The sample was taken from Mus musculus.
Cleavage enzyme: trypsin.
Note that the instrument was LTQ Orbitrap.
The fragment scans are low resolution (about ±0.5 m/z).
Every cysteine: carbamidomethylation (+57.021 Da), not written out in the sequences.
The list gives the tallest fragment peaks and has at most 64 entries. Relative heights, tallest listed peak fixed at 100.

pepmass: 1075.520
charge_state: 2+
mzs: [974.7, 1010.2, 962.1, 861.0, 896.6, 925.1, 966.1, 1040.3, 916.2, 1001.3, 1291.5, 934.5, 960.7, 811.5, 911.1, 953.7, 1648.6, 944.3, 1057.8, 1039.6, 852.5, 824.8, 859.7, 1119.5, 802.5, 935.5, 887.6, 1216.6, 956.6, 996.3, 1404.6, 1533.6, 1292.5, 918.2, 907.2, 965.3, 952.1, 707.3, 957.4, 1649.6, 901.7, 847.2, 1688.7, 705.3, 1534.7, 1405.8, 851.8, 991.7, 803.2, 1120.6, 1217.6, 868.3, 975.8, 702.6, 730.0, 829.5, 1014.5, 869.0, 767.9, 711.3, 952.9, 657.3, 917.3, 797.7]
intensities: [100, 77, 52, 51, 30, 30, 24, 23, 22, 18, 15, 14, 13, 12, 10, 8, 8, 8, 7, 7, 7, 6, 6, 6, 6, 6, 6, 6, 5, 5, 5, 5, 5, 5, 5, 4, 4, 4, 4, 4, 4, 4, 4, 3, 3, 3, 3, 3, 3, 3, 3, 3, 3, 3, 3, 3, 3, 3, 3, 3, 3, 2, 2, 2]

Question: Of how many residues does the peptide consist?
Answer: Peptide length = 21 residues.

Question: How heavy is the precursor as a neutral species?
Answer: First m/z − 1.00728, then × 2: 2149.025 Da.

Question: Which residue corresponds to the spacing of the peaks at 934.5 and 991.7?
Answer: Peak-to-peak difference 57.2; matches glycine (G), residue mass 57.0.

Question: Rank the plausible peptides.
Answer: LNPHKDNDGGAGDLEDSLVAL, probability 0.99

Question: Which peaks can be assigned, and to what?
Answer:
* 974.7 = y9 or b19++
* 1010.2 = b20++ or y20-H2O++
* 962.1 = y19++
* 925.1 = b18++
* 916.2 = b18-H2O++ or b8-H2O
* 1291.5 = b13
* 934.5 = b8
* 1119.5 = b11
* 802.5 = b7-NH3
* 935.5 = b8 13C
* 1216.6 = y13
* 1404.6 = b14
* 1533.6 = b15
* 1292.5 = b13 13C
* 1688.7 = y17
* 705.3 = b6
* 1534.7 = b15 13C
* 991.7 = b9
* 1120.6 = b11 13C
* 1217.6 = y13 13C

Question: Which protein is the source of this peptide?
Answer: Protein phosphatase 1B (Ppm1b, P36993), residues 370 to 390.

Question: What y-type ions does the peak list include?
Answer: y13, y17 and y19.

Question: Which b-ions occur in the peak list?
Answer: b6, b8, b9, b11, b13, b14, b15 and b18.

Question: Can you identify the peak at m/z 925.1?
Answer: The ion b18++ gives the peak at m/z 925.1; it corresponds to the first 18 residues (LNPHKDNDGGAGDLEDSL), charge 2+.